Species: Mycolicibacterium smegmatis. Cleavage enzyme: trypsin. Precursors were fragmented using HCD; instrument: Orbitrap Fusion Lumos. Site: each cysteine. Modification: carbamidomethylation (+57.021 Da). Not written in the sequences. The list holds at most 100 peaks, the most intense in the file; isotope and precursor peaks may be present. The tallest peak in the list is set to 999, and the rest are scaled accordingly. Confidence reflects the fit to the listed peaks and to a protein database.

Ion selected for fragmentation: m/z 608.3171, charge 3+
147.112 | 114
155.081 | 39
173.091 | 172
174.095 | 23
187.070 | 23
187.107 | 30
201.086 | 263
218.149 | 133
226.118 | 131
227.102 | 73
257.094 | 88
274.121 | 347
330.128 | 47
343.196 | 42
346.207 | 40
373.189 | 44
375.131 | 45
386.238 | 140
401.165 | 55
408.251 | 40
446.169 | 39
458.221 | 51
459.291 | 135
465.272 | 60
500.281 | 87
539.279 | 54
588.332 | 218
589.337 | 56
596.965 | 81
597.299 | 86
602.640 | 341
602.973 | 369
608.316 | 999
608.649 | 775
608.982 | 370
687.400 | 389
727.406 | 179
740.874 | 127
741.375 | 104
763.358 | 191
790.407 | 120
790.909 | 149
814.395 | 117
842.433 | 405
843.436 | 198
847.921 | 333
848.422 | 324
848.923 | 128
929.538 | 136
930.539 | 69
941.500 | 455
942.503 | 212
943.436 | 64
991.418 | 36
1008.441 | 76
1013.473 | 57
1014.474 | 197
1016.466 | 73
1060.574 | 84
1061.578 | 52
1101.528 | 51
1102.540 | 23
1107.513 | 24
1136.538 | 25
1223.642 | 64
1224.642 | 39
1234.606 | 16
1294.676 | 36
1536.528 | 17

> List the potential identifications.
KDVDAAYMNKVELQAK (confidence 99%)

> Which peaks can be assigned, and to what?
ion	m/z
y1	147.112
int(DA)	187.070
y2	218.149
b2-18	226.118
b2-17	227.102
int(DVD)	330.128
b3	343.196
y3	346.207
int(DVDA)	401.165
y7(2+)	408.251
b4	458.221
y4	459.291
y8(2+)	465.272
y5	588.332
y5 M+1	589.337
precursor-17(3+)	602.640
precursor-17(3+) M+1	602.973
precursor(3+)	608.316
precursor(3+) M+1	608.649
precursor(3+) M+2	608.982
y6	687.400
y13(2+)	740.874
y13(2+) M+1	741.375
b7	763.358
y14(2+)	790.407
y14(2+) M+1	790.909
y15(2+)	847.921
y15(2+) M+1	848.422
y15(2+) M+2	848.923
y8	929.538
y8 M+1	930.539
b9-17	991.418
b9	1008.441
y9	1060.574
y9 M+1	1061.578
b10	1136.538
y10	1223.642
y10 M+1	1224.642
y11	1294.676